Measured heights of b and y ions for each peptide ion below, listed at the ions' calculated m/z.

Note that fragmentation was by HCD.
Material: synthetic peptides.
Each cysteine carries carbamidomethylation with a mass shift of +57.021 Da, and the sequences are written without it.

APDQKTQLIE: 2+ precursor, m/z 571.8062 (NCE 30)
(148.060 390) "y1"
(169.097 180) "b2"
(261.145 609) "y2"
(284.124 120) "b3"
(385.196 170) "b7²⁺"
(412.183 110) "b4"
(441.738 769) "b8²⁺"
(498.280 290) "b9²⁺"
(536.288 789) "y9²⁺"
(540.278 120) "b5"
(641.325 40) "b6"
(731.430 100) "y6"
(769.384 240) "b7"
(859.488 80) "y7"
(882.468 999) "b8"
(974.515 270) "y8"
(995.552 160) "b9"
(1071.568 30) "y9"

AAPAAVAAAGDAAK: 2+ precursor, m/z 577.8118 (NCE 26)
(143.081 20) "b2"
(240.134 110) "b3"
(289.187 10) "y3"
(311.171 50) "b4"
(382.208 70) "b5"
(461.235 40) "y5"
(481.277 60) "b6"
(506.775 999) "y12²⁺"
(532.273 40) "y6"
(542.293 20) "y13²⁺"
(552.314 30) "b7"
(603.310 70) "y7"
(674.347 110) "y8"
(773.415 60) "y9"
(844.452 60) "y10"
(915.489 20) "y11"
(1012.542 20) "y12"

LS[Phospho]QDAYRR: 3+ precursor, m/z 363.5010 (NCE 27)
(166.114 10) "y2²⁺"
(175.119 280) "y1"
(247.645 50) "y3²⁺"
(281.090 20) "b2"
(283.164 999) "y4²⁺"
(331.220 20) "y2"
(340.677 320) "y5²⁺"
(404.707 450) "y6²⁺"
(488.206 80) "y7²⁺"
(494.283 40) "y3"
(565.320 40) "y4"
(680.347 50) "y5"

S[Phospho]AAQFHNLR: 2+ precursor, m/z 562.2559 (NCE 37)
(175.119 440) "y1"
(239.043 120) "b2"
(270.156 200) "y4²⁺"
(288.203 220) "y2"
(310.080 150) "b3"
(343.690 170) "y5²⁺"
(402.246 649) "y3"
(407.720 80) "y6²⁺"
(438.138 10) "b4"
(443.238 210) "y7²⁺"
(478.757 50) "y8²⁺"
(539.305 999) "y4"
(686.373 999) "y5"
(814.432 939) "y6"
(885.469 170) "y7"
(956.506 30) "y8"

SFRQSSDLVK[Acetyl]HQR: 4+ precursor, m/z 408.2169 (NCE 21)
(175.119 30) "y1"
(196.108 30) "b3²⁺"
(235.108 40) "b2"
(260.137 100) "b4²⁺"
(303.178 40) "y2"
(303.653 40) "b5²⁺"
(305.675 30) "y4²⁺"
(355.209 140) "y5²⁺"
(391.209 50) "b3"
(404.683 50) "b7²⁺"
(411.751 290) "y6²⁺"
(440.236 140) "y3"
(465.920 999) "y11³⁺"
(469.264 500) "y7²⁺"
(512.780 370) "y8²⁺"
(514.943 500) "y12³⁺"
(519.267 50) "b4"
(556.296 140) "y9²⁺"
(610.342 60) "y4"

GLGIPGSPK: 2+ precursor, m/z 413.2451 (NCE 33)
(147.113 40) "y1"
(171.113 190) "b2"
(228.134 280) "b3"
(243.140 60) "y5²⁺"
(244.166 420) "y2"
(331.198 100) "y3"
(388.219 40) "y4"
(485.272 999) "y5"
(598.356 20) "y6"
(655.377 190) "y7"

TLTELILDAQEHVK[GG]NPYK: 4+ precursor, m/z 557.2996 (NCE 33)
(147.113 90) "y1"
(215.139 160) "b2"
(310.176 40) "y2"
(316.187 50) "b3"
(407.229 210) "y3"
(445.229 220) "b4"
(500.272 70) "y7²⁺"
(521.272 120) "y4"
(558.313 290) "b5"
(564.793 50) "y8²⁺"
(607.323 10) "b15³⁺"
(628.823 70) "y9²⁺"
(664.341 440) "y10²⁺"
(671.397 80) "b6"
(682.856 40) "b12²⁺"
(721.855 999) "y11²⁺"
(763.410 150) "y5"
(778.397 749) "y12²⁺"
(834.939 80) "y13²⁺"
(862.478 90) "y6"
(891.481 70) "y14²⁺"
(999.537 120) "y7"
(1128.580 60) "y8"

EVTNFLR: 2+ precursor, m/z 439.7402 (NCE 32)
(175.119 430) "y1"
(229.118 80) "b2"
(288.203 280) "y2"
(325.685 20) "y5²⁺"
(435.271 480) "y3"
(549.314 430) "y4"
(650.362 999) "y5"
(749.430 30) "y6"

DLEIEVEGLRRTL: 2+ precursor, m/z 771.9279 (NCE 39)
(132.102 20) "y1"
(229.118 999) "b2"
(233.150 20) "y2"
(358.161 899) "b3"
(358.232 270) "y6²⁺"
(389.251 130) "y3"
(422.754 30) "y7²⁺"
(471.245 130) "b4"
(472.288 220) "y8²⁺"
(536.809 200) "y9²⁺"
(545.352 20) "y4"
(593.351 250) "y10²⁺"
(600.288 80) "b5"
(655.857 50) "b11²⁺"
(657.872 340) "y11²⁺"
(706.381 40) "b12²⁺"
(714.414 420) "y12²⁺"
(844.500 50) "y7"
(943.568 50) "y8"
(1072.611 70) "y9"
(1154.605 10) "b10"
(1185.695 40) "y10"

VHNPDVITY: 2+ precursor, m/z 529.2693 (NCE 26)
(182.081 470) "y1"
(237.135 100) "b2"
(283.129 999) "y2"
(331.666 30) "b6²⁺"
(351.178 150) "b3"
(388.208 50) "b7²⁺"
(396.213 30) "y3"
(438.732 240) "b8²⁺"
(563.257 70) "b5"
(662.326 519) "b6"
(775.410 949) "b7"
(876.457 230) "b8"

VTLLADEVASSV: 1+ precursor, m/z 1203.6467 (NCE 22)
(314.207 20) "b3"
(363.187 20) "y4"
(427.292 60) "b4"
(462.256 30) "y5"
(498.329 120) "b5"
(591.298 50) "y6"
(613.356 140) "b6"
(706.325 60) "y7"
(742.398 669) "b7"
(777.362 80) "y8"
(841.467 999) "b8"
(890.447 60) "y9"
(912.504 929) "b9"
(999.536 370) "b10"
(1003.531 40) "y10"
(1086.568 130) "b11"

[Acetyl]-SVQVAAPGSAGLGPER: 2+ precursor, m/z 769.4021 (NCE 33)
(175.119 80) "y1"
(229.118 120) "b2"
(357.177 470) "b3"
(401.214 30) "y3"
(456.245 440) "b4"
(458.236 100) "y4"
(470.746 50) "y10²⁺"
(527.282 190) "b5"
(571.320 20) "y5"
(598.320 40) "b6"
(628.341 50) "y6"
(699.378 20) "y7"
(843.432 50) "y9"
(940.485 999) "y10"
(1011.522 280) "y11"
(1082.559 430) "y12"
(1181.627 90) "y13"